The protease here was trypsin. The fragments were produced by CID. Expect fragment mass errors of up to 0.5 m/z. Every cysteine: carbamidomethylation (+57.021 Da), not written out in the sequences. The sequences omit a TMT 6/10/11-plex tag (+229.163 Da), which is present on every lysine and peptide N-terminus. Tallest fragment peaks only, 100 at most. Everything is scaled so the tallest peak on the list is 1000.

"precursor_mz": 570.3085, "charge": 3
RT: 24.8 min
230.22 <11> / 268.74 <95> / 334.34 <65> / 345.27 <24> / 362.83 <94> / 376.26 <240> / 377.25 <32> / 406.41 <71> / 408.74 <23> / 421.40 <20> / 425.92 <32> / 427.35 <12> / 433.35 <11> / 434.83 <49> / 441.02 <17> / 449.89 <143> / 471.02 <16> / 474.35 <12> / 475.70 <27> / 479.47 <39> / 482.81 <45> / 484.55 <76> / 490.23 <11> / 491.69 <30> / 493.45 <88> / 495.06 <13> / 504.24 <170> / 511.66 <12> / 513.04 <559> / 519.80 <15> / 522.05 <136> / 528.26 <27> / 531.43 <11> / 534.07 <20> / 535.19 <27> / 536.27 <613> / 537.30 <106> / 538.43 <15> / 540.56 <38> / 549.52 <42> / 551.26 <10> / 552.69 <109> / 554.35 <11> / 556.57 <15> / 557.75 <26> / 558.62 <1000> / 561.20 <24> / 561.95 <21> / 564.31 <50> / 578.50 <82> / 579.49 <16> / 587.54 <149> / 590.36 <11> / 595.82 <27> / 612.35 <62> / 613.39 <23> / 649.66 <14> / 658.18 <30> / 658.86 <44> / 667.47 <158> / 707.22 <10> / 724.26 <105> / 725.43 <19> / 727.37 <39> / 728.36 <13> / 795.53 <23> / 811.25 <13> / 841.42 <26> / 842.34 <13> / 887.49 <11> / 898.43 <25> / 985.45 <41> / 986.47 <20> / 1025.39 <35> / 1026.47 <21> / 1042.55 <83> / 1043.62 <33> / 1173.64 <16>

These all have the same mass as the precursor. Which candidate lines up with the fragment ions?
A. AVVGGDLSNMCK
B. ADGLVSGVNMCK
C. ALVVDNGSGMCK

(C)

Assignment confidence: 0.99
Fragment assignments:
ion	m/z
y1	376.26
y2	536.27
y2++	268.74
y3++	334.34
y4	724.26
y4++	362.83
y6++	434.83
y7++	491.69
b4	612.35
b5	727.37
b6	841.42
b7	898.43
b7++	449.89
b8	985.45
b8++	493.45
b9	1042.55
b9++	522.05
b10++	587.54
b11++	667.47
b9-H2O++	513.04
b10-H2O++	578.50
y1 iso1	377.25
y2 iso1	537.30
b4 iso1	613.39
y4 iso1	725.43
b5 iso1	728.36
b6 iso1	842.34
b8 iso1	986.47
b9 iso1	1043.62